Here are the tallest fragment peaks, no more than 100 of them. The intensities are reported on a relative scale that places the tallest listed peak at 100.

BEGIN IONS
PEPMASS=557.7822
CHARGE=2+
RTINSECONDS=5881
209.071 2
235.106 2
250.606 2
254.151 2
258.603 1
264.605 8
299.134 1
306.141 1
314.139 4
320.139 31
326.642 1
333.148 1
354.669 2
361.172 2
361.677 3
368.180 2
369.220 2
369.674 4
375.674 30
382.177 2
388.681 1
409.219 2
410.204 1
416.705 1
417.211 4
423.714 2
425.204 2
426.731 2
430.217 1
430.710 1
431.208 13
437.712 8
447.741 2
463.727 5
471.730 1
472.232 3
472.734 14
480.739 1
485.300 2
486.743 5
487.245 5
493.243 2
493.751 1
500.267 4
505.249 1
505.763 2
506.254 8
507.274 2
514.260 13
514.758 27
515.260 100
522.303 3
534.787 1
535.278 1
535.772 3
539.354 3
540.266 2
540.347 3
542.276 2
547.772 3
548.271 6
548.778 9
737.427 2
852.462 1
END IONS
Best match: DFDSKLSFR
Estimated probability: 0.90
PTMs: none | Molecular formula: C50H75N13O16 | Precursor error: +3.9 ppm | Share of listed intensity explained: 7% | Protein: EF-hand domain-containing protein D2 (EFHD2, Q96C19)
Interpreted peaks: y3 = 409.219 | y4 = 522.303 | y6 = 737.427 | y6²⁺ = 369.220 | y7 = 852.462 | y7²⁺ = 426.731 | y8²⁺ = 500.267 | b7-NH3²⁺ = 388.681 | a2 = 235.106 | p-H2O²⁺ = 548.778

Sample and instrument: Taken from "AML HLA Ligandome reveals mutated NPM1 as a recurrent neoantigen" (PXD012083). Sample: Homo sapiens. Protease: none. Tandem mass spectra were obtained by CID.